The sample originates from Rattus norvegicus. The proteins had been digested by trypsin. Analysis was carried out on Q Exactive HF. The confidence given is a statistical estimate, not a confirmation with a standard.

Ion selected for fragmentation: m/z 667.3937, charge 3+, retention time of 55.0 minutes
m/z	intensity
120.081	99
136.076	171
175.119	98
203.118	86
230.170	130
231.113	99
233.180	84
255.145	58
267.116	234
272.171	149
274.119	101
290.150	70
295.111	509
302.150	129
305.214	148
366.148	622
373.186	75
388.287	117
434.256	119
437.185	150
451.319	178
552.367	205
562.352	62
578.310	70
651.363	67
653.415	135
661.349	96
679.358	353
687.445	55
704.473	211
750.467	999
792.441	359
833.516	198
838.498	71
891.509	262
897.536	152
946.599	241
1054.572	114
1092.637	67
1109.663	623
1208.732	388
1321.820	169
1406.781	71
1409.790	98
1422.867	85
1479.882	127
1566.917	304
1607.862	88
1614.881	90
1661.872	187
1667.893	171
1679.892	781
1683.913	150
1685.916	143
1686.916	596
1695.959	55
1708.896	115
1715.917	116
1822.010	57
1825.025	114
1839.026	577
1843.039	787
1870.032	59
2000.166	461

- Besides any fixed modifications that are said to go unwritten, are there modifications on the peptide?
  Affirmative: a TMTpro tag on the N-terminus and a TMTpro tag on K10.

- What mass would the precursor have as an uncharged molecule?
  The neutral mass is 1999.159 Da, from (m/z − 1.00728) × 3.

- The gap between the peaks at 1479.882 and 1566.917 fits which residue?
  The gap comes to 87.035. The residue that fits is serine (S), residue mass 87.032.

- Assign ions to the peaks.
  imm Y = 136.076; y1 = 175.119; y2-NH3 = 255.145; y2 = 272.171; tag ion = 305.214; b1 = 434.256; b3 = 578.310; a4 = 651.363; b4-H2O = 661.349; b4 = 679.358; y3-NH3 = 687.445; y3 = 704.473; b5 = 792.441; y4 = 833.516; YIEK(+304.21) internal = 838.498; b6 = 891.509; y5 = 946.599; b7 = 1054.572; y6-NH3 = 1092.637; y6 = 1109.663; y7 = 1208.732; y8 = 1321.820; y9 = 1422.867; y10 = 1479.882; y11 = 1566.917; p = 2000.166

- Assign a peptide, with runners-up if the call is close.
  (+304.21)-ESGTLVYIEK(+304.21)PR - 0.99

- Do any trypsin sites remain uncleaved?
  None.

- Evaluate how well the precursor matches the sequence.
  The theoretical value, m/z 667.3939, yields a relative error of -0.3 ppm.

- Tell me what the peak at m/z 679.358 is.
  Peak m/z 679.358 -> b4: the first 4 residues (ESGT), charge 1+.

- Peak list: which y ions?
  y1, y2, y3, y4, y5, y6, y7, y8, y9, y10 and y11.